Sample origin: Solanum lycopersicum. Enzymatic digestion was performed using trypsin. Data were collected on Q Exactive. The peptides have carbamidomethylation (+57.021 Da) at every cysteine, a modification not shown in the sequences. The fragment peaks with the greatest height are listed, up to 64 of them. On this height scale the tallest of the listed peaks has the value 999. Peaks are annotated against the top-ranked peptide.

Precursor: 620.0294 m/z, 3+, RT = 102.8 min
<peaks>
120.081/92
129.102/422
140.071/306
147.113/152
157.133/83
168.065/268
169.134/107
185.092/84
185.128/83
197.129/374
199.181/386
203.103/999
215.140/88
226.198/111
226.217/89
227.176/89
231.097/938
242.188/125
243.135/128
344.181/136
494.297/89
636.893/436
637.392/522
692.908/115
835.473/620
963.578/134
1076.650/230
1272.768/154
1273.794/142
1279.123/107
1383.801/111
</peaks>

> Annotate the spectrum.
{"y(1)": 147.113, "y(4)": 494.297, "y(7)": 835.473, "y(8)": 963.578, "y(9)": 1076.650, "y(11)": 1272.768, "y(11)++": 636.893, "b(2)": 231.097, "b(3)": 344.181, "y(1)-H2O": 129.102, "y(2)-H2O": 242.188, "y(12)-H2O": 1383.801, "y(12)-NH3++": 692.908, "a(2)": 203.103, "PV-CO internal": 169.134, "PV internal": 197.129, "LI-CO internal": 199.181, "EL-CO internal": 215.140, "LI internal": 227.176, "EL internal": 243.135, "immonium F": 120.081, "y(11)++ isotope": 637.392}

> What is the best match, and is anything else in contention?
TELIEPVIKPMLSFLK (99%)